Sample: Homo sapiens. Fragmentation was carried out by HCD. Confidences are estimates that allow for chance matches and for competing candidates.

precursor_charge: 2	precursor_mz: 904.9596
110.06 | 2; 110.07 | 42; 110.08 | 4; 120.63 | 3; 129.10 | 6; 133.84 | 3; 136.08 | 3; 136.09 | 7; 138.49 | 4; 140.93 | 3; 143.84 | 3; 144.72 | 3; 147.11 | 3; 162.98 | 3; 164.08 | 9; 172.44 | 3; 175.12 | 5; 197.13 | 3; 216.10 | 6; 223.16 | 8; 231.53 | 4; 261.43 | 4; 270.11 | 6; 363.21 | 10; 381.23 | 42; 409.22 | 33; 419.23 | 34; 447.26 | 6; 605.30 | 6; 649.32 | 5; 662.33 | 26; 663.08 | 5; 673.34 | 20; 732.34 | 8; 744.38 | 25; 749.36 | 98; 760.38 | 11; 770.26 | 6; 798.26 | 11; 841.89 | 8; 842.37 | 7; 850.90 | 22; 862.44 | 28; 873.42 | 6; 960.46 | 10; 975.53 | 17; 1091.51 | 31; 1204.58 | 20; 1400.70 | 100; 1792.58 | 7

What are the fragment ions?
175.12 y1
673.34 y5
744.38 y6
873.42 y7
960.46 y8
1091.51 y9
1204.58 y10
1400.70 y12
409.22 b4
760.38 y13-H2O++
381.23 a4
197.13 int. PV
216.10 int. NT
110.07 immonium H

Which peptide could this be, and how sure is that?
- ASLHPVLMSEAPWNTR [0.99]

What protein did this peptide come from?
Actin-like protein 6A (ACTL6A, O96019), residues 115 to 130.

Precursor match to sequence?
The calculated m/z equals 904.9592; accordingly, the error equals +0.4 ppm.